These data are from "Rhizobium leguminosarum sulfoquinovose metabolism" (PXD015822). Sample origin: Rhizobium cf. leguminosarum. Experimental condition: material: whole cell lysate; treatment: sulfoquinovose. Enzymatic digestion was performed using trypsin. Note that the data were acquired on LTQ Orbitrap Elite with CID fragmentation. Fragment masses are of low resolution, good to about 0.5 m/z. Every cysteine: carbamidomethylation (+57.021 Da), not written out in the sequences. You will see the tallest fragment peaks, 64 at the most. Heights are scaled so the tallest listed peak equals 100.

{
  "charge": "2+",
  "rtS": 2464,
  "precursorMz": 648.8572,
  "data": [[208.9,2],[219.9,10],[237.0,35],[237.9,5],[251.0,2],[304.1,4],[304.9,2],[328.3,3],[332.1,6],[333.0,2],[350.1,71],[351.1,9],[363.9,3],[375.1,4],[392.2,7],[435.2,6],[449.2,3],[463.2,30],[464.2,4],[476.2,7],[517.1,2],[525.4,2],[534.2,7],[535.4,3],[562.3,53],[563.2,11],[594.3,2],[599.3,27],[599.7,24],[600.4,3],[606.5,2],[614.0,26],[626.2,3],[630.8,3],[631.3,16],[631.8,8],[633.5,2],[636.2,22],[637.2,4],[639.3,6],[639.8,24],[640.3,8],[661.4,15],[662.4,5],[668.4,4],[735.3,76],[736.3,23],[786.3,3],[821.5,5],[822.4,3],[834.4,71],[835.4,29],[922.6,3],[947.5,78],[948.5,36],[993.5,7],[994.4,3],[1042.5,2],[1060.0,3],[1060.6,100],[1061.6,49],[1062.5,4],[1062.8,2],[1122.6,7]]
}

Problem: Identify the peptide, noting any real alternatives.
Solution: VHLLVVCTAER
Match confidence: 99%
Competing matches: -

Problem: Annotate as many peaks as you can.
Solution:
- y9, 1060.6
- y8, 947.5
- y6, 735.3
- b3, 350.1
- y7, 834.4
- b5, 562.3
- y9 M+1, 1061.6
- y8 M+1, 948.5
- b2, 237.0
- b4, 463.2
- y7 M+1, 835.4
- y10 2+, 599.3
- precursor-H2O 2+, 639.8
- y6 M+1, 736.3
- y5, 636.2
- b6, 661.4
- b5 M+1, 563.2
- b3 M+1, 351.1
- y4, 476.2
- b9, 993.5
- b10, 1122.6
- a4, 435.2
- b3-H2O, 332.1
- b7, 821.5
- b6 M+1, 662.4
- y5 M+1, 637.2
- y3, 375.1
- y2, 304.1
- b4 M+1, 464.2
- b7 M+1, 822.4
- b9 M+1, 994.4
- y9-H2O, 1042.5